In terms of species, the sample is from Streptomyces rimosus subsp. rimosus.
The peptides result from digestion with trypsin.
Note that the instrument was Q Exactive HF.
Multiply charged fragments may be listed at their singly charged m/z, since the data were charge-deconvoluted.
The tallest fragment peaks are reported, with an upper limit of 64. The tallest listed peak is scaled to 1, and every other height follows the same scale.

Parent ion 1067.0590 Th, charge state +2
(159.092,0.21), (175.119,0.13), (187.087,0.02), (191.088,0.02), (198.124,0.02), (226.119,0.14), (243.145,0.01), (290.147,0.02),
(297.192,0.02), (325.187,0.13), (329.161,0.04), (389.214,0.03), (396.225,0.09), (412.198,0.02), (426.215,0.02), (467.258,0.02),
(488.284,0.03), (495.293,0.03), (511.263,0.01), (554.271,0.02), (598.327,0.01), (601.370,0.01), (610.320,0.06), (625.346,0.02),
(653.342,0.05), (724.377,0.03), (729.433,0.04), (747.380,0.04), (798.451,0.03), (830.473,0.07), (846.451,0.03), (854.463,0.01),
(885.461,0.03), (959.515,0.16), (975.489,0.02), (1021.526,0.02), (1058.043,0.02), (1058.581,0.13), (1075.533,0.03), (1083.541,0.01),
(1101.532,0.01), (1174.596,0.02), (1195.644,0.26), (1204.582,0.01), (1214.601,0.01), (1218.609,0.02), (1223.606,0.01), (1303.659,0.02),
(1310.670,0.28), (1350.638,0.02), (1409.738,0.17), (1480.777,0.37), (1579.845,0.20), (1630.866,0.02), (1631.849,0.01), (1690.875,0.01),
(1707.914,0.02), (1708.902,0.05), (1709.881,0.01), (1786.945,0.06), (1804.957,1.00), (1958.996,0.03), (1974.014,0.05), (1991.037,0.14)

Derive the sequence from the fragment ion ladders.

At charge 2+, a precursor m/z of 1067.0590 gives a neutral mass of 2132.103 Da.

Stepping through the y ions from the C-terminus, beginning from water plus a proton (19.018):
y1 175.119: +156.101 = R
y2 290.147: +115.028 = D
y3 389.214: +99.067 = V
y4 488.284: +99.070 = V
y5 601.370: +113.086 = L/I
y ion 729.433: +128.063 = a gap that could be Q, or A + G
y ion 830.473: +101.040 = T
y ion 959.515: +129.042 = E
y ion 1058.581: +99.066 = V
y ion 1195.644: +137.063 = H
y ion 1310.670: +115.026 = D
y ion 1409.738: +99.068 = V
y ion 1480.777: +71.039 = A
y ion 1579.845: +99.068 = V
y ion 1707.914: +128.069 = Q
y ion 1804.957: +97.043 = P
y ion 1991.037: +186.080 = W
What is left from the last y ion to MH+: 142.07 = a gap consistent with A + A

b fragments, read from the N-terminus, starting with one proton (1.007):
b ion 329.161: +328.154 = an unresolved gap
b ion 426.215: +97.054 = P
b ion 554.271: +128.056 = Q
b ion 653.342: +99.071 = V
b ion 724.377: +71.035 = A
b ion 1075.533: +351.156 = an unresolved gap
b ion 1174.596: +99.063 = V
b ion 1958.996: +784.400 = an unresolved gap
Final b -> MH+ less water: 156.10 = R

These singly charged ions give only part of the sequence: <142.07>WPQVAVDHVET<128.063>LVVDR. Mass does not tell L from I, so L stands for either.

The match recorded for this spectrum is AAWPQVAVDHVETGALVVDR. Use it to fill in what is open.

The gap of 142.07 is AA, calculated 142.074.
The gap of 128.063 is GA, calculated 128.059.
The peptide's calculated mass is 2132.101 Da.

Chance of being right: 0.99
Fragment ions: 159.092 -> immonium W, 175.119 -> y1+, 198.124 -> internal PQ-CO, 226.119 -> internal PQ, 290.147 -> y2+, 325.187 -> internal PQV, 329.161 -> b3+, 389.214 -> y3+, 396.225 -> internal PQVA, 412.198 -> internal WPQ, 426.215 -> b4+, 488.284 -> y4+, 495.293 -> internal PQVAV, 511.263 -> internal WPQV, 554.271 -> b5+, 598.327 -> y11++, 601.370 -> y5+, 610.320 -> internal PQVAVD, 625.346 -> a6+, 653.342 -> b6+, 724.377 -> b7+, 729.433 -> y7+, 830.473 -> y8+, 854.463 -> y16++, 959.515 -> y9+, 1058.043 -> p-H2O++, 1058.581 -> y10+, 1075.533 -> b10+, 1174.596 -> b11+, 1195.644 -> y11+, 1303.659 -> b12+, 1310.670 -> y12+, 1409.738 -> y13+, 1480.777 -> y14+, 1579.845 -> y15+, 1690.875 -> y16-NH3+, 1707.914 -> y16+, 1786.945 -> y17-H2O+, 1804.957 -> y17+, 1958.996 -> b19+, 1974.014 -> y18-NH3+, 1991.037 -> y18+